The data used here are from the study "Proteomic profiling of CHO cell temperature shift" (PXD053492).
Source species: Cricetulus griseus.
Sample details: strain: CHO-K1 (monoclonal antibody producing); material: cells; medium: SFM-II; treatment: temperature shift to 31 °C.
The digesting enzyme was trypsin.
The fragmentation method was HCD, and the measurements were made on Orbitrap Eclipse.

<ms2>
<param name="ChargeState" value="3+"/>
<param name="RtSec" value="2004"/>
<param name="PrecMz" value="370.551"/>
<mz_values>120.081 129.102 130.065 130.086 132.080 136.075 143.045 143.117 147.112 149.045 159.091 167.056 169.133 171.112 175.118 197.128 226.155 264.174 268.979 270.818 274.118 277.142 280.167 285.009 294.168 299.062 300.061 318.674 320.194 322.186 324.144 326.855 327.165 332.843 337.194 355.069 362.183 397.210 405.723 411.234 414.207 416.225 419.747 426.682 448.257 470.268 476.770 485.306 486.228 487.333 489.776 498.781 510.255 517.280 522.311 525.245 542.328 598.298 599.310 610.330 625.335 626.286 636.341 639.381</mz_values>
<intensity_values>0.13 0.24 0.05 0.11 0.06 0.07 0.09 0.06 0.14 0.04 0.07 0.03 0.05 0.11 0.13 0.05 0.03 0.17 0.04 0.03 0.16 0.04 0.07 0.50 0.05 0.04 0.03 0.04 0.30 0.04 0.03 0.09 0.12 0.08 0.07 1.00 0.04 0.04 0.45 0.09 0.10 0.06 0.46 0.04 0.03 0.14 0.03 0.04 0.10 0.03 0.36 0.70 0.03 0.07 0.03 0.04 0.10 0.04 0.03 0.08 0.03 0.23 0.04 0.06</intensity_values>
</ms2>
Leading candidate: LGTPVDRPVR, 0.98
Chemical formula: C48H84N16O14
Theoretical neutral mass: 1108.6353 Da
Intensity explained: 29%
Fragment assignments:
498.781  y9^2
419.747  y7^2
489.776  y9-H2O^2
264.174  y4^2
470.268  y8^2
175.118  y1
171.112  b2
411.234  y7-NH3^2
280.167  y7^3
143.117  a2
625.335  y5-NH3